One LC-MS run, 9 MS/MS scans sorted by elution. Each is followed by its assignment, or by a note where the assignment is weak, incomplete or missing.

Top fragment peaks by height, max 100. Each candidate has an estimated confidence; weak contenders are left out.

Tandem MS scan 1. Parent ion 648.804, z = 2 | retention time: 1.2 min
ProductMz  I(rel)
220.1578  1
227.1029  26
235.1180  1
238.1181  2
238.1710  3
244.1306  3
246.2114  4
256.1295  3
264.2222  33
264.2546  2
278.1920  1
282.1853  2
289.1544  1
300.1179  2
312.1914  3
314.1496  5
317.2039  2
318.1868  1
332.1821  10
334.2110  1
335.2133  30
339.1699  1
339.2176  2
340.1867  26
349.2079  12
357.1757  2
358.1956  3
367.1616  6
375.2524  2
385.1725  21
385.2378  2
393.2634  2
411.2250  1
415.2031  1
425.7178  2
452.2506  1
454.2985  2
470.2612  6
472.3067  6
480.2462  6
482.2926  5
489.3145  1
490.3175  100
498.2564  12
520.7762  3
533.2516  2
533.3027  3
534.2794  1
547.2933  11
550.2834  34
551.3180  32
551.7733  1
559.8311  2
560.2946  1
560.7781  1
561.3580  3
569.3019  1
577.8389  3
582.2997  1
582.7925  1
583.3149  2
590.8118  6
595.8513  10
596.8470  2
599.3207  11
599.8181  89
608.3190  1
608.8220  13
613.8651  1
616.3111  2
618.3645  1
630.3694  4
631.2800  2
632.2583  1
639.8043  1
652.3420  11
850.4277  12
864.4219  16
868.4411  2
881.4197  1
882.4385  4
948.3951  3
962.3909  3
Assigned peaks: 278.1920 -> y2, 317.2039 -> y3-H2O, 318.1868 -> y3-NH3, 332.1821 -> b2-NH3, 335.2133 -> y3, 349.2079 -> b2, 367.1616 -> int PDGP, 425.7178 -> y8-H3PO4(2+), 547.2933 -> y5, 583.3149 -> b4, 599.8181 -> prec-H3PO4(2+), 616.3111 -> y6-H3PO4, 639.8043 -> prec-H2O(2+), 652.3420 -> b5-H3PO4, 850.4277 -> y8-H3PO4, 864.4219 -> b7-H3PO4, 948.3951 -> y8, 962.3909 -> b7
Candidate peptides:
1) WR[Label:13C(6)]PHS[Phospho]PDGPR[Label:13C(6)], 99%
Bonds covered: 5 of 9
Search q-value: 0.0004
Stretches of unproven order: W1-R2, P3-H4, P6-D7, P9-R10

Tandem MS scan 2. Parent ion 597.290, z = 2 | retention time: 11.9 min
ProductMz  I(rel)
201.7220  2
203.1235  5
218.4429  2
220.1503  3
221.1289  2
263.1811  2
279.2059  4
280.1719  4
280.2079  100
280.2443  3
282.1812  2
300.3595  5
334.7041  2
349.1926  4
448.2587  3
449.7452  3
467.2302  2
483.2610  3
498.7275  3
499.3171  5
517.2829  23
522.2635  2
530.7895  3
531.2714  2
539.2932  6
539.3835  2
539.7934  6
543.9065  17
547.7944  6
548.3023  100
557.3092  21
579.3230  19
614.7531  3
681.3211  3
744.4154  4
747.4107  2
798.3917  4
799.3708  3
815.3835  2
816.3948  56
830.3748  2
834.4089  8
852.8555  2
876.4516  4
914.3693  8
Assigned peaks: 203.1235 -> b2-NH3, 220.1503 -> b2, 263.1811 -> y2-NH3, 280.2079 -> y2, 349.1926 -> b3, 448.2587 -> b4, 517.2829 -> b5-H3PO4, 548.3023 -> prec-H3PO4(2+), 579.3230 -> y5, 747.4107 -> y7-H3PO4, 816.3948 -> b8-H3PO4, 876.4516 -> y8-H3PO4, 914.3693 -> b8
Candidate peptides:
1) GR[Label:13C(6)]EVS[Phospho]PSDVR[Label:13C(6)], 99%
Bonds covered: 5 of 9
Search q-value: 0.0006
Stretches of unproven order: G1-R2, P6-D8, V9-R10

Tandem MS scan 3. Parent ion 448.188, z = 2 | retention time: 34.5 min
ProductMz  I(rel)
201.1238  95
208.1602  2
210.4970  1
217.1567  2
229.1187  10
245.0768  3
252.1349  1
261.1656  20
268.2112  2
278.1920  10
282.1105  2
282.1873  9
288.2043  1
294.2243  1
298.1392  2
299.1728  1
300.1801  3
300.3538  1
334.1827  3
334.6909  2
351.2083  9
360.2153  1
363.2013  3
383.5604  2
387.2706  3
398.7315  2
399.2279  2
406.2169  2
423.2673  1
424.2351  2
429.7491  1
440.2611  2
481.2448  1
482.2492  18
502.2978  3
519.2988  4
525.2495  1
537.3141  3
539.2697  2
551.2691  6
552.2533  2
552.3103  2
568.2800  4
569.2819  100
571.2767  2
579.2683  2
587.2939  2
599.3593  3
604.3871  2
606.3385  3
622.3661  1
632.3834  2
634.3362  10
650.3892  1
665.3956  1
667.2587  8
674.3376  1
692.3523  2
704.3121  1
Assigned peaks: 201.1238 -> a2, 229.1187 -> b2, 282.1873 -> y2, 298.1392 -> b3-H2O, 351.2083 -> y3-H3PO4, 482.2492 -> y4-H3PO4, 569.2819 -> y5-H3PO4, 667.2587 -> y5
Candidate peptides:
1) DLSMS[Phospho]TR[Label:13C(6)], 95%
Bonds covered: 2 of 6
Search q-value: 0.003
Stretches of unproven order: D1-L2, S3-S5, T6-R7

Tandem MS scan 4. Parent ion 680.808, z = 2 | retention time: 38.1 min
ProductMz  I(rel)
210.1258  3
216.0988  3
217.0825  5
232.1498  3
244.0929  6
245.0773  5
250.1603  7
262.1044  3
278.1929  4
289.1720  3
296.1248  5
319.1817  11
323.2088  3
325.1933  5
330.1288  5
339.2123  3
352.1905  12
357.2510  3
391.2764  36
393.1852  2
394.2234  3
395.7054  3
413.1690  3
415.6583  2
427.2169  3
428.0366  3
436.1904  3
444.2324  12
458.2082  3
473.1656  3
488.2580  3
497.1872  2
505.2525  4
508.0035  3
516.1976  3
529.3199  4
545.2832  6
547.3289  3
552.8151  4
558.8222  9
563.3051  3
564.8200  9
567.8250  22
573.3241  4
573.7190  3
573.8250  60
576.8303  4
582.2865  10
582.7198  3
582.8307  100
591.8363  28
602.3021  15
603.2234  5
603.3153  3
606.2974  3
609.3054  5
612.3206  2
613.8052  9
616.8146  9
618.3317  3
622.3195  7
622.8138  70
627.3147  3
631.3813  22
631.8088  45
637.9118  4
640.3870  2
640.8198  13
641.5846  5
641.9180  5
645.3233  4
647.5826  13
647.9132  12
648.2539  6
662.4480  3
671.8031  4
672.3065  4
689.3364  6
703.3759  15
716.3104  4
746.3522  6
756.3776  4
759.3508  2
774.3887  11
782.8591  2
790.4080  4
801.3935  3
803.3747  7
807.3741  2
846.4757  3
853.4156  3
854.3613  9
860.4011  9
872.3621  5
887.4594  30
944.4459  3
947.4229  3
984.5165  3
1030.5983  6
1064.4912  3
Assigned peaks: 232.1498 -> b2-H3PO4, 319.1817 -> b3-H3PO4, 330.1288 -> b2, 391.2764 -> y3, 505.2525 -> b5-H3PO4, 547.3289 -> y5-H3PO4, 603.2234 -> b5, 618.3317 -> b6-H3PO4, 631.8088 -> prec-H3PO4(2+), 671.8031 -> prec-H2O(2+), 672.3065 -> prec-NH3(2+), 716.3104 -> b6, 846.4757 -> y8-H3PO4, 872.3621 -> b8-H3PO4, 944.4459 -> y8
Candidate peptides:
1) R[Label:13C(6)]S[Phospho]SGELSS[Phospho]PLR[Label:13C(6)], 30%
2) R[Label:13C(6)]SS[Phospho]GELSS[Phospho]PLR[Label:13C(6)], 30%
Same sequence; the site is what is uncertain.

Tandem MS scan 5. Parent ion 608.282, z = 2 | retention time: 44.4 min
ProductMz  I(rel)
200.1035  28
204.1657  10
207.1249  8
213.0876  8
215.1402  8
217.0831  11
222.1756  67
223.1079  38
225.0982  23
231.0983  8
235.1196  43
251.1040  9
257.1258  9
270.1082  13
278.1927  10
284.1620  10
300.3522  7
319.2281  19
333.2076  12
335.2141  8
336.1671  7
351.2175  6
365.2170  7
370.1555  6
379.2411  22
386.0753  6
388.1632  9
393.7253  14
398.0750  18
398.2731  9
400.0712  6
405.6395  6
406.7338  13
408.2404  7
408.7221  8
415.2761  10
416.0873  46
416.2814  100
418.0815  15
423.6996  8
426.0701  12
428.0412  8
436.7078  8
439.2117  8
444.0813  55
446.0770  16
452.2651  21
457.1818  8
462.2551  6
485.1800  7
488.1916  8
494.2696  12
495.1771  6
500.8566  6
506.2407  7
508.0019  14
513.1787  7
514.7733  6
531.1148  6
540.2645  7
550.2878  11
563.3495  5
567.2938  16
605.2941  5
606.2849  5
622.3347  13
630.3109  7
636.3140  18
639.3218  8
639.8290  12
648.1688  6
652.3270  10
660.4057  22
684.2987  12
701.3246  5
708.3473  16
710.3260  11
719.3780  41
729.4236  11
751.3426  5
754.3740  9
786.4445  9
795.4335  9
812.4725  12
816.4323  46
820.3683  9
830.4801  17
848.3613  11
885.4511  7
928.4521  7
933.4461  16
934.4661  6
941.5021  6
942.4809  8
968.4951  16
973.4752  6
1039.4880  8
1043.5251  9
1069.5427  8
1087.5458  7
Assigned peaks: 204.1657 -> y2-H2O, 222.1756 -> y2, 270.1082 -> b3-H2O, 319.2281 -> y3, 365.2170 -> y7-H3PO4(2+), 398.2731 -> y4-H2O, 416.2814 -> y4, 513.1787 -> int TS[Phospho]PF, 563.3495 -> y5, 660.4057 -> y6, 729.4236 -> y7-H3PO4, 830.4801 -> y8-H3PO4, 928.4521 -> y8, 1039.4880 -> y9-H2O
Candidate peptides:
1) ASETS[Phospho]PFPPAK[Label:2H(4)], 95%
Bonds covered: 6 of 10
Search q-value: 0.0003
Stretches of unproven order: A1-E3, T4-S5, A10-K11

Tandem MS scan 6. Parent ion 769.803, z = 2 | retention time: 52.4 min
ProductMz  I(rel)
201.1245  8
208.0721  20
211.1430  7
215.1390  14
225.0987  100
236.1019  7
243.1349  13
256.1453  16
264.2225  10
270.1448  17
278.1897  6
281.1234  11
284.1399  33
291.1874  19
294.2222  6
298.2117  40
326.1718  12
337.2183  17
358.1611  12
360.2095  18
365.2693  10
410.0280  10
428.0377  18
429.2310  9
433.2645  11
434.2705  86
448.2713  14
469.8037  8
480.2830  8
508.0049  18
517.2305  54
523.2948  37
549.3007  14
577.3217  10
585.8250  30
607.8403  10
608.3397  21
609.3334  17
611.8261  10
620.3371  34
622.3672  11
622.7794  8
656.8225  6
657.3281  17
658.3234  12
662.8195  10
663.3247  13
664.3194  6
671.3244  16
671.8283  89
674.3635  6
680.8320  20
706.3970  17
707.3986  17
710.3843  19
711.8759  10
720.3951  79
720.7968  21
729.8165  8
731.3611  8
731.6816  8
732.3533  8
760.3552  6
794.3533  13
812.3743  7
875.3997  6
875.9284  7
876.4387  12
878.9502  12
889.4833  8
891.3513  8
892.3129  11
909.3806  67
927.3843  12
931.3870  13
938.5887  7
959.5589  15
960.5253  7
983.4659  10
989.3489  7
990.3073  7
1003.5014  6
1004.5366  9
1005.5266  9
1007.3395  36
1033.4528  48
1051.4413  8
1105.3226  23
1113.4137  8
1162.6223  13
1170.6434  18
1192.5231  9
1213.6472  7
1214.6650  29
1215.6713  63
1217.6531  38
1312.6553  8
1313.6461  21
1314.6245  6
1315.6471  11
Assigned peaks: 291.1874 -> b2, 337.2183 -> y2, 360.2095 -> b3-H3PO4, 434.2705 -> y3, 549.3007 -> y4, 664.3194 -> y5, 990.3073 -> b7, 1105.3226 -> b8
Candidate peptides:
1) R[Label:13C(6)]QS[Phospho]S[Phospho]SYDDPWK[Label:2H(4)], 20%
2) R[Label:13C(6)]QS[Phospho]SS[Phospho]YDDPWK[Label:2H(4)], 15%
3) R[Label:13C(6)]QS[Phospho]SSY[Phospho]DDPWK[Label:2H(4)], 10%
4) R[Label:13C(6)]QSS[Phospho]S[Phospho]YDDPWK[Label:2H(4)], 5%
Same sequence; the site is what is uncertain.

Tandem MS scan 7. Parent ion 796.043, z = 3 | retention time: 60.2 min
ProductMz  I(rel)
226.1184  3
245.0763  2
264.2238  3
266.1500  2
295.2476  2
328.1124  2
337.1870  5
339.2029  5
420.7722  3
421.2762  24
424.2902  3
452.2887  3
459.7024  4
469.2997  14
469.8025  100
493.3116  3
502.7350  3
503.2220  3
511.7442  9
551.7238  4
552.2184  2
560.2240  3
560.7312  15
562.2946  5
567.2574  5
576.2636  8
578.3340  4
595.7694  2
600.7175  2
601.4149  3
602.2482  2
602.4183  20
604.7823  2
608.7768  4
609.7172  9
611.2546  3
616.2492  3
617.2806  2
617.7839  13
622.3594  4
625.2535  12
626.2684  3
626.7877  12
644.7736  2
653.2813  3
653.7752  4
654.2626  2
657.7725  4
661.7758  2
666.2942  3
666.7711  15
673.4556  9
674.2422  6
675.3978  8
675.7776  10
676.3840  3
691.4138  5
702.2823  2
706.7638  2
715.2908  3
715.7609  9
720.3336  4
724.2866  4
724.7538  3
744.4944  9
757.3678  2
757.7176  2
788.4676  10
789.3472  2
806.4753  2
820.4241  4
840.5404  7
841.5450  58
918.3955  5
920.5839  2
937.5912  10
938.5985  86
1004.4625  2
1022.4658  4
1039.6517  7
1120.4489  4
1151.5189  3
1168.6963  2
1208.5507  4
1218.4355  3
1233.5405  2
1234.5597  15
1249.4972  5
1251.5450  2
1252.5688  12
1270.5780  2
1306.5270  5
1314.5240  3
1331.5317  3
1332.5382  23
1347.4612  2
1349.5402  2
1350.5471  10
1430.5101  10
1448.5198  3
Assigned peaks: 226.1184 -> int PQ, 245.0763 -> int DE, 264.2238 -> y2, 266.1500 -> int PPA, 295.2476 -> b2, 337.1870 -> int PPAA, 339.2029 -> int PQL, 421.2762 -> y8(2+), 424.2902 -> b3, 452.2887 -> int PQLI, 459.7024 -> b7-H3PO4(2+), 469.8025 -> y9(2+), 493.3116 -> b4-H3PO4, 503.2220 -> b8-H3PO4(2+), 560.7312 -> b9-H3PO4(2+), 578.3340 -> int PAAPQL, 600.7175 -> b9-H2O(2+), 602.4183 -> y5, 609.7172 -> b9(2+), 622.3594 -> b5-H3PO4, 625.2535 -> b10-H3PO4(2+), 673.4556 -> y6, 674.2422 -> b10(2+), 675.7776 -> b11-H3PO4(2+), 715.7609 -> b11-H2O(2+), 720.3336 -> b5, 744.4944 -> y7, 789.3472 -> b6-H3PO4, 841.5450 -> y8, 918.3955 -> b7-H3PO4, 938.5985 -> y9, 1039.6517 -> y10, 1120.4489 -> b9-H3PO4, 1168.6963 -> y11, 1218.4355 -> b9, 1249.4972 -> b10-H3PO4, 1347.4612 -> b10, 1350.5471 -> b11-H3PO4, 1430.5101 -> b11-H2O, 1448.5198 -> b11
Candidate peptides:
1) K[Label:2H(4)]R[Label:13C(6)]ES[Phospho]ES[Phospho]ESDETPPAAPQLIK[Label:2H(4)], 98%
Bonds covered: 11 of 19
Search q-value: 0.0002
Stretches of unproven order: K1-R2, S4-E5, S6-D9, P16-L18, I19-K20

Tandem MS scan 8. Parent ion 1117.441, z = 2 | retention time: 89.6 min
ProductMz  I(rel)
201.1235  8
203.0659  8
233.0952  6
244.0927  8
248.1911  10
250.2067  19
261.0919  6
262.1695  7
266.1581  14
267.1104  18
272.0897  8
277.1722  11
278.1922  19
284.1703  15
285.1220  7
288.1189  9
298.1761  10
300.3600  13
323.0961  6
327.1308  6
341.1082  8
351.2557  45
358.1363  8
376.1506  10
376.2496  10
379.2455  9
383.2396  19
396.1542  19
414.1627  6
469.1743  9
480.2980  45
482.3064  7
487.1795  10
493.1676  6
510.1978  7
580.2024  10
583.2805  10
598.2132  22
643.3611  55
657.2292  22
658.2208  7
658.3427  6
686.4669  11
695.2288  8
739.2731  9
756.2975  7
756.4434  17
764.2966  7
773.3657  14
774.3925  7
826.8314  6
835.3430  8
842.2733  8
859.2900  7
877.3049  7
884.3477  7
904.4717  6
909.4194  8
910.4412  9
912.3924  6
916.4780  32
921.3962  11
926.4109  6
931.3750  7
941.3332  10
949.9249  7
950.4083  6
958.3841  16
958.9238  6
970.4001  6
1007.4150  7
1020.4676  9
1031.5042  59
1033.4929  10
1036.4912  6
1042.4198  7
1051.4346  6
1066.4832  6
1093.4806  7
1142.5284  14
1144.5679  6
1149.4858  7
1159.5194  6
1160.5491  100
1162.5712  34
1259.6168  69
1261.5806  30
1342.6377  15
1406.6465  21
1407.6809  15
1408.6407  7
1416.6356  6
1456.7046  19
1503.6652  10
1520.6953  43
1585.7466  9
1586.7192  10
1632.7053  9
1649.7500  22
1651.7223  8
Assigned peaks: 201.1235 -> int TV, 203.0659 -> b2, 244.0927 -> int EN, 250.2067 -> y2, 272.0897 -> b3-H3PO4, 351.2557 -> y3, 480.2980 -> y4, 487.1795 -> b5-H3PO4, 643.3611 -> y5, 756.4434 -> y6, 877.3049 -> b8-H3PO4, 916.4780 -> y7, 1007.4150 -> y16-H2O(2+), 1031.5042 -> y8, 1142.5284 -> y9-H2O, 1160.5491 -> y9, 1259.6168 -> y10, 1406.6465 -> y11, 1456.7046 -> y12-CH4SO, 1503.6652 -> y12-NH3, 1520.6953 -> y12, 1585.7466 -> y13-CH4SO, 1632.7053 -> y13-NH3, 1649.7500 -> y13
Candidate peptides:
1) DSS[Phospho]SQENM[Oxidation]VEDC[Carbamidomethyl]LYETVK[Label:2H(4)], 55%
2) DSSS[Phospho]QENM[Oxidation]VEDC[Carbamidomethyl]LYETVK[Label:2H(4)], 25%
3) DS[Phospho]SSQENM[Oxidation]VEDC[Carbamidomethyl]LYETVK[Label:2H(4)], 5%
Same sequence; the site is what is uncertain.

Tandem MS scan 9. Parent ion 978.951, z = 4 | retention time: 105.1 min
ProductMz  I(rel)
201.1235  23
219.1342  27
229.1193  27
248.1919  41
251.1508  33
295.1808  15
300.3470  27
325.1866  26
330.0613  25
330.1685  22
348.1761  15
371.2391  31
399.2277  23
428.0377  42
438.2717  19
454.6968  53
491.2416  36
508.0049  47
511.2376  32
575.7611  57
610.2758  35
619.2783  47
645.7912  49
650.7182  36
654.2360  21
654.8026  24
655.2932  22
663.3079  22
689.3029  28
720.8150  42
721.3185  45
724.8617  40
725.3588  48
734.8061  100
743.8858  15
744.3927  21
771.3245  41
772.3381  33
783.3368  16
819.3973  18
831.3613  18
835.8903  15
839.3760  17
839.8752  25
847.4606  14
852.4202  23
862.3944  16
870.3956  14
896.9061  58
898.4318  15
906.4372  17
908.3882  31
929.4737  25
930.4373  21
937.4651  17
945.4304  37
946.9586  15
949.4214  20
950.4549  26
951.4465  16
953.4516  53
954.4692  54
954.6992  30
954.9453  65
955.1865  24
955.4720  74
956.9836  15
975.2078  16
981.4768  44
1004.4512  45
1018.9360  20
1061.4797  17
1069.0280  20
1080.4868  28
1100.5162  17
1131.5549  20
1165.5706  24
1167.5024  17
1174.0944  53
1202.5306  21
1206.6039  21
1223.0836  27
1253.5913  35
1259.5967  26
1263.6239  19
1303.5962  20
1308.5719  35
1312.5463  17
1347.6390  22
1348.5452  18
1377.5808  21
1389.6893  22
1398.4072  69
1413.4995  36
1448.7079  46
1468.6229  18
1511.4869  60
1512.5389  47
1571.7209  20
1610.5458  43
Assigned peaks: 325.1866 -> int PLN, 330.1685 -> int LES, 371.2391 -> y3, 438.2717 -> int PLNL, 454.6968 -> b8(2+), 511.2376 -> b9(2+), 575.7611 -> b10(2+), 610.2758 -> b11-H2O(2+), 619.2783 -> b11(2+), 645.7912 -> b12-H2O(2+), 654.8026 -> b12(2+), 720.8150 -> y12(2+), 721.3185 -> y12(2+) M+1, 734.8061 -> b13(2+), 771.3245 -> b7, 783.3368 -> b14(2+), 831.3613 -> b15-NH3(2+), 839.8752 -> b15(2+), 896.9061 -> b16(2+), 908.3882 -> b8, 945.4304 -> y7, 953.4516 -> b17(2+), 954.4692 -> prec-H3PO4(4+), 1004.4512 -> y17(2+), 1165.5706 -> y20-H2O(2+), 1202.5306 -> y10, 1223.0836 -> y21(2+), 1303.5962 -> y11, 1308.5719 -> b12, 1347.6390 -> b24-NH3(2+), 1468.6229 -> b13, 1571.7209 -> y27(2+)
Candidate peptides:
1) DREGPTDHLESAC[Carbamidomethyl]PLNLPLQNN[Deamidated]HTAADMY[Phospho]LSPVR, 45%
2) DREGPTDHLESAC[Carbamidomethyl]PLNLPLQN[Deamidated]NHTAADMY[Phospho]LSPVR, 35%
3) DREGPTDHLESAC[Carbamidomethyl]PLNLPLQ[Deamidated]NNHTAADMY[Phospho]LSPVR, 10%

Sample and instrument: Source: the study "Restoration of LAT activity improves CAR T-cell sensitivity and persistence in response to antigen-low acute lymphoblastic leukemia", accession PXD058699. Species: Homo sapiens. The study asks why CD22BBz CAR T-cells respond poorly to antigen-low leukemia, using SILAC phosphoproteomics. CD22BBz CAR Jurkat cells were co-incubated for 15 minutes with NALM6 cells expressing wild-type or low CD22. Heavy and light CAR-Jurkat cells were mixed per replicate, with label-flip in two of four replicates. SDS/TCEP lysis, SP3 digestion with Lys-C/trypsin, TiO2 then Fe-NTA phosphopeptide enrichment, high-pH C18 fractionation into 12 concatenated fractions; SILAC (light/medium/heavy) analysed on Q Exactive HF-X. Conditions of this sample: strain: Jurkat (CD22BBz CAR clone) co-incubated with NALM6; material: cells; time: 15 min co-incubation; extract: phosphopeptides (TiO2 and Fe-NTA enrichment); fraction: high pH fraction 6. Protease for the digest: trypsin. Instrument = Q Exactive HF-X; fragmentation = HCD.